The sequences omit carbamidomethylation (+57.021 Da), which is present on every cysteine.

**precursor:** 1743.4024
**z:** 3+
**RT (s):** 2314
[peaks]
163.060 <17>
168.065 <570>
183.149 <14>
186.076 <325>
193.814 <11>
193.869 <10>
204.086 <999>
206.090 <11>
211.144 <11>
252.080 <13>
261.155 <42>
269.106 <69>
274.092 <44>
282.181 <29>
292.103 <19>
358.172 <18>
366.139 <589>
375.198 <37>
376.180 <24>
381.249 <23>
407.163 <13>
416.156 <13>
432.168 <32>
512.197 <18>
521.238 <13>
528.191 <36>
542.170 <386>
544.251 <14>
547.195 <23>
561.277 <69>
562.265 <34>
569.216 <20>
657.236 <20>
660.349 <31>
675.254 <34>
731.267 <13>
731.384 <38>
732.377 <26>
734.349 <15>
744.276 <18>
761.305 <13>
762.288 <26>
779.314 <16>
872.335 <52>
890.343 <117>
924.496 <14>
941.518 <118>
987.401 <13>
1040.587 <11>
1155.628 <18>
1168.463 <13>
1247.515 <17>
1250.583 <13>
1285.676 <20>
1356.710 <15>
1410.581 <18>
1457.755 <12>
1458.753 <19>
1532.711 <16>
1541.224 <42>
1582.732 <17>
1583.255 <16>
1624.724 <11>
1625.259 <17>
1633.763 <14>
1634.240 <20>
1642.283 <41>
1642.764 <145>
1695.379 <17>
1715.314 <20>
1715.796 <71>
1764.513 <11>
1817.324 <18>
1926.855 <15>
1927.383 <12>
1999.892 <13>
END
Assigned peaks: -
Peptide: none found
Observed mass: 5227.185 Da

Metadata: Cleavage enzyme: trypsin. Fragmentation was carried out by HCD.